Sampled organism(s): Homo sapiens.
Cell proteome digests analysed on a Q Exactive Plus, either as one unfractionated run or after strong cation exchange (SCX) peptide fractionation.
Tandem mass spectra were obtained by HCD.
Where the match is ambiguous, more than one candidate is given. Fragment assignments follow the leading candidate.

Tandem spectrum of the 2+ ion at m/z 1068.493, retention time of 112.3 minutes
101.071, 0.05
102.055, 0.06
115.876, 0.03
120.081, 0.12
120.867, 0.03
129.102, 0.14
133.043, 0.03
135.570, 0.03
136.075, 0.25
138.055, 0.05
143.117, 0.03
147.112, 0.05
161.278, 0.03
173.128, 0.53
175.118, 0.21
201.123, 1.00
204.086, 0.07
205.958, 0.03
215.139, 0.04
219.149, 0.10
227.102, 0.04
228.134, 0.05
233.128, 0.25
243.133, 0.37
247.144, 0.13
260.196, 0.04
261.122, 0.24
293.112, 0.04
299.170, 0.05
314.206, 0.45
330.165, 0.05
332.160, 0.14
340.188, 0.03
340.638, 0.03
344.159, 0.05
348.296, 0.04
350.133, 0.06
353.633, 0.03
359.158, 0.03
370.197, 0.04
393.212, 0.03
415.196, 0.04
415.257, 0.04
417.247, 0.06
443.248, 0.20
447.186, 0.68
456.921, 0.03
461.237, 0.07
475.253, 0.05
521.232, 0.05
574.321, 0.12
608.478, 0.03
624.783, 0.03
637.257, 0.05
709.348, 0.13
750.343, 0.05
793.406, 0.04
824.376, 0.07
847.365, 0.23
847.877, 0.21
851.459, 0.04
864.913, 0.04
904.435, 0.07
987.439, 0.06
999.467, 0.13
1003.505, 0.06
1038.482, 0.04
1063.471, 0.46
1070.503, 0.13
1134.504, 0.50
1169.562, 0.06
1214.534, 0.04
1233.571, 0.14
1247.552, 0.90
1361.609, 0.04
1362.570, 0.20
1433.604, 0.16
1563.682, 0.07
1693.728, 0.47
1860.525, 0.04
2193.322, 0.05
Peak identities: 102.055 -> immonium E | 136.075 -> immonium Y | 173.128 -> a2 | 175.118 -> y1 | 201.123 -> b2 | 215.139 -> LE-CO internal | 227.102 -> EP internal | 233.128 -> PY-CO internal | 243.133 -> LE internal | 261.122 -> PY internal | 293.112 -> YE internal | 314.206 -> b3 | 332.160 -> PYA internal | 340.188 -> LEP internal | 350.133 -> YAD internal | 415.257 -> a4 | 417.247 -> y3 | 443.248 -> b4 | 447.186 -> PYAD internal | 709.348 -> y5 | 824.376 -> y6 | 847.365 -> y13(2+) | 987.439 -> y7 | 1247.552 -> y9 | 1362.570 -> y10 | 1433.604 -> y11 | 1693.728 -> y13
Candidates: {"TVLEPYADPYYDYEIER": "99%"}
Mods: none; Molecular formula: C99H138N20O33; Monoisotopic mass: 2134.9735 Da; Stretches of unproven order: T1-V2, P5-Y6, P9-Y10, Y13-E14, I15-E16